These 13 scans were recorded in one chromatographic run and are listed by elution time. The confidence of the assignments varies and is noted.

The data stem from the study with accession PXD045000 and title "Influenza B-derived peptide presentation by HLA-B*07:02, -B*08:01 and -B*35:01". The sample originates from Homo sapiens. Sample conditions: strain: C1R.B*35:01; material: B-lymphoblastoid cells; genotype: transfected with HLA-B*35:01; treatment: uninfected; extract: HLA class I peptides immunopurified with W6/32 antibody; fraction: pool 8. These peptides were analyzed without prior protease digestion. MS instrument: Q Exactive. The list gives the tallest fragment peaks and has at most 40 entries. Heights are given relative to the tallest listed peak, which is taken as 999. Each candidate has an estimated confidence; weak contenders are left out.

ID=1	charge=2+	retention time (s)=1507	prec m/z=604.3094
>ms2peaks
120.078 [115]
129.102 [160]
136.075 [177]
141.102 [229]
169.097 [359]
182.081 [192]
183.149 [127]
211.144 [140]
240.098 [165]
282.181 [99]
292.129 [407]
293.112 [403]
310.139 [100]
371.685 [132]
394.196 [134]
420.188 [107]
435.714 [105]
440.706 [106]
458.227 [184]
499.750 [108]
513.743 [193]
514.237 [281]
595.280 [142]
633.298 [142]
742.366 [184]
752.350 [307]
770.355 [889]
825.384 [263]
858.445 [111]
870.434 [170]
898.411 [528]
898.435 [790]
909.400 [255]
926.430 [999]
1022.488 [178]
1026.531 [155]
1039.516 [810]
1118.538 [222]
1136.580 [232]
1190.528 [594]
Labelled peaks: 136.075 [immonium Y], 141.102 [a2], 169.097 [b2], 182.081 [y1], 183.149 [int PL-CO], 211.144 [int PL], 282.181 [b3], 292.129 [y2-H2O], 293.112 [y2-NH3], 310.139 [y2], 420.188 [y3-H2O], 825.384 [y7], 909.400 [y8-NH3], 926.430 [y8], 1022.488 [y9-NH3], 1026.531 [b10], 1039.516 [y9]
Call: APLTSRGSQQY
Chance of being right: 0.99

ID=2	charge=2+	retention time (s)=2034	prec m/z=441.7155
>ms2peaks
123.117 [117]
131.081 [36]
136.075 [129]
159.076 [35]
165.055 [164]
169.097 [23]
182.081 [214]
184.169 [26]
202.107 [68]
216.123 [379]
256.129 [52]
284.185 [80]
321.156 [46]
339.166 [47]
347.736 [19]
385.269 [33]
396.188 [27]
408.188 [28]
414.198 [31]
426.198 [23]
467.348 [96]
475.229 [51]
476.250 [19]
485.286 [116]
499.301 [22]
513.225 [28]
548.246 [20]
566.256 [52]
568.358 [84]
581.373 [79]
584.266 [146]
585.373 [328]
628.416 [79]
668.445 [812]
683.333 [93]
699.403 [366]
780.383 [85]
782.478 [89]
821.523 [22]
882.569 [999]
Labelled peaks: 131.081 [a2], 136.075 [immonium Y], 159.076 [b2], 182.081 [y1], 396.188 [b5-H2O], 414.198 [b5], 584.266 [b7-H2O], 683.333 [b8-H2O]
Call: SASPASTVY
Chance of being right: 0.90

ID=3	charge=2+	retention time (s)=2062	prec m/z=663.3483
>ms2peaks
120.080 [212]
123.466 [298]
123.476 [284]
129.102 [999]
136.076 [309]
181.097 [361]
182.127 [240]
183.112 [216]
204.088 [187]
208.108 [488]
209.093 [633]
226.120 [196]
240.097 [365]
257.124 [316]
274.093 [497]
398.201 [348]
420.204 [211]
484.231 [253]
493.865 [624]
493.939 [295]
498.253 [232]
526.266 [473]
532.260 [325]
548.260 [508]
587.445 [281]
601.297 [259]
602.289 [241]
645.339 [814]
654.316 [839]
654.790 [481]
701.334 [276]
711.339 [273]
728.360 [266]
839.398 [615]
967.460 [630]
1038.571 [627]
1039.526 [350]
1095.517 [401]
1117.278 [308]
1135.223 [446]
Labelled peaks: 181.097 [b2-H2O], 398.201 [b4], 526.266 [b5], 654.316 [b6], 711.339 [b7], 839.398 [b8], 967.460 [b9], 1095.517 [b10]
Call: TPQAQQGQQQVL
Chance of being right: 0.95

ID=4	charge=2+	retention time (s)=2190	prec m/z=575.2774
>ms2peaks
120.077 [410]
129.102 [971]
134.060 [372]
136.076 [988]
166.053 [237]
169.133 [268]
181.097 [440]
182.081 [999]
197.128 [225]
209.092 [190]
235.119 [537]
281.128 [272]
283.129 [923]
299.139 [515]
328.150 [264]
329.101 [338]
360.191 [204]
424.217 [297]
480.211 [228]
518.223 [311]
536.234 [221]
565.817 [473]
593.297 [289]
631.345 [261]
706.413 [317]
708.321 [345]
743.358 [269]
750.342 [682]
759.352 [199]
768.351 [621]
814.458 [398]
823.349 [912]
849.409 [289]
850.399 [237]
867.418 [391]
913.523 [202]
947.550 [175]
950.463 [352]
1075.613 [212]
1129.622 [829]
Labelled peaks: 136.076 [immonium Y], 182.081 [y1], 209.092 [b2-NH3], 283.129 [y2], 328.150 [int PTE], 424.217 [b4], 536.234 [b5-NH3], 708.321 [y6-H2O], 750.342 [b7-H2O], 768.351 [b7], 849.409 [b8-H2O], 850.399 [b8-NH3], 867.418 [b8], 950.463 [b9-H2O]
Call: QPPTESQVTY
Chance of being right: 0.90

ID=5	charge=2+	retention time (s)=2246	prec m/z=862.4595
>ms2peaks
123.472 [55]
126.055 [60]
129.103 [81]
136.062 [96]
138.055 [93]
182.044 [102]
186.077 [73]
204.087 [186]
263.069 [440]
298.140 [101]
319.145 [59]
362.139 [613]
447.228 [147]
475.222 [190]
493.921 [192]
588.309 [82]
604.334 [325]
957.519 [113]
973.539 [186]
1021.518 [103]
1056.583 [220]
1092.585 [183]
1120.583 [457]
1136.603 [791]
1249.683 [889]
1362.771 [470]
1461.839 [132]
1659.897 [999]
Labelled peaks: 263.069 [b2], 298.140 [b3-CH4SO], 362.139 [b3], 447.228 [a4], 475.222 [b4], 588.309 [b5], 604.334 [y6], 957.519 [b8-CH4SO], 973.539 [y9], 1021.518 [b8], 1056.583 [b9-CH4SO], 1092.585 [a9], 1120.583 [b9], 1136.603 [y10], 1249.683 [y11], 1362.771 [y12], 1461.839 [y13]
Call: DM[Oxidation]VIIYNRVPKTAST
Chance of being right: 0.99

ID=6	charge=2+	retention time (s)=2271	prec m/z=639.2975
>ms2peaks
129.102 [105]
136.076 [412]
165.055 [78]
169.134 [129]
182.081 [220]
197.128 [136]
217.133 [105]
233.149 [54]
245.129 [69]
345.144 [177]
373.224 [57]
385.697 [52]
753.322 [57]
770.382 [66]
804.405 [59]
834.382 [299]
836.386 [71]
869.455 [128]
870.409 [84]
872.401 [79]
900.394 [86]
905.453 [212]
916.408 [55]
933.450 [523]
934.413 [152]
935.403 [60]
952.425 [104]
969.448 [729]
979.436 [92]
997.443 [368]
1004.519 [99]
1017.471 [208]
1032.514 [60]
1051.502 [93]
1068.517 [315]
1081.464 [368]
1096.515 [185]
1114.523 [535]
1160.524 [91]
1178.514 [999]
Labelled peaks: 136.076 [immonium Y], 169.134 [a2], 182.081 [y1], 197.128 [b2], 217.133 [int PF-CO], 245.129 [int PF], 345.144 [y2], 373.224 [int PFK], 804.405 [b7], 869.455 [b8-CH4SO], 905.453 [a8], 933.450 [b8], 1017.471 [y8-CH4SO], 1032.514 [b9-CH4SO], 1068.517 [a9], 1081.464 [y8], 1096.515 [b9], 1114.523 [y9-CH4SO], 1178.514 [y9]
Call: VPFKQGM[Oxidation]EYY
Chance of being right: 0.99

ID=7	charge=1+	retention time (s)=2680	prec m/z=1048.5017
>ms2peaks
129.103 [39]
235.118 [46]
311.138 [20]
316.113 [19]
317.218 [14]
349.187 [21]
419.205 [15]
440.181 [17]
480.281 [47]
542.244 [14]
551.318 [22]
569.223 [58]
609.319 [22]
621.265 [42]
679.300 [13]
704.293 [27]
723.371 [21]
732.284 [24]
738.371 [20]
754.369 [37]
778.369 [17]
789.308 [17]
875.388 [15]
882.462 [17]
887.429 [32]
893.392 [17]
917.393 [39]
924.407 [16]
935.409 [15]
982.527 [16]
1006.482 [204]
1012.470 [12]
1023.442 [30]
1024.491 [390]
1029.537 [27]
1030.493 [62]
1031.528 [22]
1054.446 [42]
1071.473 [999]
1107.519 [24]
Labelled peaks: 311.138 [b2], 317.218 [y3], 440.181 [b3], 480.281 [y4], 569.223 [b4], 609.319 [y5], 704.293 [a5], 732.284 [b5], 738.371 [y6], 789.308 [b6], 1030.493 [precursor-H2O]
Call: YFEEYGKI
Chance of being right: 0.90

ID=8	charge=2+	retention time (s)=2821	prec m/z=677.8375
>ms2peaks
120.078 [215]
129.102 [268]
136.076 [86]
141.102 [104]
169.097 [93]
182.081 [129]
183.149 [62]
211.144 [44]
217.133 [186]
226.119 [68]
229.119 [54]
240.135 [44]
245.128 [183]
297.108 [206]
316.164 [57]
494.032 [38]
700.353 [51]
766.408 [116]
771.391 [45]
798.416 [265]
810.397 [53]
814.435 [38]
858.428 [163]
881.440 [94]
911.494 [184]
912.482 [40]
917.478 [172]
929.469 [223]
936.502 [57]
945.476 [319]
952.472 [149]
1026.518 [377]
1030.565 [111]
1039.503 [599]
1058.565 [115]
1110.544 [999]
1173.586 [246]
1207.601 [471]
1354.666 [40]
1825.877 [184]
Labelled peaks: 136.076 [immonium Y], 141.102 [int PA-CO], 169.097 [int PA], 182.081 [y1], 217.133 [a2], 229.119 [int ID], 245.128 [b2], 297.108 [y2], 316.164 [b3], 766.408 [y6], 881.440 [y7], 917.478 [a9], 945.476 [b9], 952.472 [y8], 1030.565 [a10], 1039.503 [y9], 1058.565 [b10], 1110.544 [y10], 1173.586 [b11], 1207.601 [y11], 1354.666 [precursor]
Call: FPASADRTVIDY
Chance of being right: 0.99

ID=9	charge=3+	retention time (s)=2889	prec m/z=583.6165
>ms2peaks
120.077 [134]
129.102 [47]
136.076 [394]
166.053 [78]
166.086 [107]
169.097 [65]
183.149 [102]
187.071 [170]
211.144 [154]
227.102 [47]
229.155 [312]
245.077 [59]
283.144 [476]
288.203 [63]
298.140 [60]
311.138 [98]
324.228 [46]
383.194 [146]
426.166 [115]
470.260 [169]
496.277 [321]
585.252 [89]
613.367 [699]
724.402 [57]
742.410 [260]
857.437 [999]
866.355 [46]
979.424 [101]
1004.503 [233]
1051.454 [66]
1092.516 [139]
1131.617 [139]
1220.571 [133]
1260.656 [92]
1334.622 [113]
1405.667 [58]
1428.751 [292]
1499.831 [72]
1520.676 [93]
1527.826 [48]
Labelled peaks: 211.144 [y2-H2O], 229.155 [y2], 866.355 [b7], 979.424 [b8], 1092.516 [b9], 1220.571 [b10], 1334.622 [b11], 1405.667 [b12], 1520.676 [b13]
Call: TEDHVM[Oxidation]HLLQNADPL
Chance of being right: 0.90
Further peaks fit a co-eluting peptide: YFDEPVELR/2 at m/z 584.29, with 288.203 [y2], 311.138 [b2], 426.166 [b3], 613.367 [y5], 742.410 [y6], 857.437 [y7], 1004.503 [y8]

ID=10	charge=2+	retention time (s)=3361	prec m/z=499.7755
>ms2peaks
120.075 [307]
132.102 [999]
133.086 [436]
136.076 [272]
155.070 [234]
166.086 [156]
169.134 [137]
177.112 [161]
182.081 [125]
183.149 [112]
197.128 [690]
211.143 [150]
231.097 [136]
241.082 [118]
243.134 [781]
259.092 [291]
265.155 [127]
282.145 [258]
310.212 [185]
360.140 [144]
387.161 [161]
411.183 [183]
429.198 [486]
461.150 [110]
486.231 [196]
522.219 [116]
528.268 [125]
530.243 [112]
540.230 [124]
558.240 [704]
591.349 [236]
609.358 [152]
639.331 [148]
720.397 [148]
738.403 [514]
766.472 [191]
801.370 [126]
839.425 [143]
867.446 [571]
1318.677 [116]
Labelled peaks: 132.102 [y1], 169.134 [a2], 183.149 [int PI-CO], 197.128 [b2], 211.143 [int PI], 231.097 [int TE], 241.082 [int EE-H2O], 243.134 [y2-H2O], 259.092 [int EE], 310.212 [b3], 360.140 [int TEE], 429.198 [int PTTE], 558.240 [int PTTEE], 591.349 [b6-H2O], 609.358 [b6], 639.331 [int PIPTTE], 720.397 [b7-H2O], 738.403 [b7], 867.446 [b8]
Call: VPIPTTEEL
Chance of being right: 0.65
Competing matches: LPVDLAEEL, probability 0.30
Different peptides fit this precursor.

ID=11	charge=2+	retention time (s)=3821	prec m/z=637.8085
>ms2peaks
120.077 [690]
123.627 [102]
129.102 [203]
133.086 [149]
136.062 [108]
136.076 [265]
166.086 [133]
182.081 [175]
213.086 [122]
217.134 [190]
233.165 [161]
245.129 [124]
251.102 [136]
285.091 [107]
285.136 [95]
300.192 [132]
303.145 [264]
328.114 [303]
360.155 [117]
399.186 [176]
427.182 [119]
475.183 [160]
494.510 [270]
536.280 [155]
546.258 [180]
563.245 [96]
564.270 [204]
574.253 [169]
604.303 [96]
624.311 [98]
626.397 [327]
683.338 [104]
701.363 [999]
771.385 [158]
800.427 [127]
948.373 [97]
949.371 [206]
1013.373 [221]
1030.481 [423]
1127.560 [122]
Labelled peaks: 166.086 [y1], 213.086 [int PD], 217.134 [a2], 245.129 [b2], 285.136 [y2-H2O], 303.145 [y2], 328.114 [int PDD], 360.155 [b3], 427.182 [int PDDV], 475.183 [b4], 536.280 [int PTSLH], 546.258 [b10-H2O++], 564.270 [y10++], 574.253 [b5], 604.303 [y5], 701.363 [y6], 800.427 [y7], 1030.481 [y9]
Call: FPDDVPTSLHF
Chance of being right: 0.99

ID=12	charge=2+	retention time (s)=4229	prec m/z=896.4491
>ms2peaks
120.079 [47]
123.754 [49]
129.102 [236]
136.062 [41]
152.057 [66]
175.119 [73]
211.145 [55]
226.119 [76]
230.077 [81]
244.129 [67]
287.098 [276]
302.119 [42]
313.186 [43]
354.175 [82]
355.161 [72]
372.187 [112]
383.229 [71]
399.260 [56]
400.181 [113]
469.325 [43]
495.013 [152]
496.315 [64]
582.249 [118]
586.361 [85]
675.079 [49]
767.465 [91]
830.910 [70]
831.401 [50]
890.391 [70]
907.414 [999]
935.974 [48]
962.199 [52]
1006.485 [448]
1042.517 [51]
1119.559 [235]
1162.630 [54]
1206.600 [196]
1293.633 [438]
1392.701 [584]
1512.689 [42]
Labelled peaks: 175.119 [y1], 211.145 [int PL], 230.077 [b2], 287.098 [b3], 372.187 [a4], 400.181 [b4], 582.249 [y4], 890.391 [y7-NH3], 907.414 [y7], 1006.485 [y8], 1119.559 [y9], 1206.600 [y10], 1293.633 [y11], 1392.701 [y12]
Call: DNGIVSSLVPLDYEDR
Chance of being right: 0.99

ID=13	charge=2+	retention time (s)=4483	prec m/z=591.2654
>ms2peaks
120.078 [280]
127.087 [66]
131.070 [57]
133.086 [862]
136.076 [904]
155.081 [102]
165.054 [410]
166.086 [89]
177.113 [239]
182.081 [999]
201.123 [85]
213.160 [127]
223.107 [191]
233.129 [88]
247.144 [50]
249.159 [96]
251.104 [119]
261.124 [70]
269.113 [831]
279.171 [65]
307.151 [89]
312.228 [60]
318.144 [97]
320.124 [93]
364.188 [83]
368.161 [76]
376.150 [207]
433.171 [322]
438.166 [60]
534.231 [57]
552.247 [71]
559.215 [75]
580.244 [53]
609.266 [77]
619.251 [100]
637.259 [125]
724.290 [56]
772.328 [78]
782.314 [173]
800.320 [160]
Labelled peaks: 127.087 [a2], 136.076 [immonium Y], 155.081 [b2], 182.081 [y1], 201.123 [int LS], 233.129 [int PY-CO], 251.104 [y2-H2O], 261.124 [int PY], 269.113 [y2], 318.144 [b3], 320.124 [int DGF], 364.188 [y3-H2O], 368.161 [int GFY], 376.150 [int PYD], 433.171 [b4], 609.266 [a6], 619.251 [b6-H2O], 637.259 [b6], 772.328 [a7], 782.314 [b7-H2O], 800.320 [b7]
Call: GPYDGFYLSY
Chance of being right: 0.99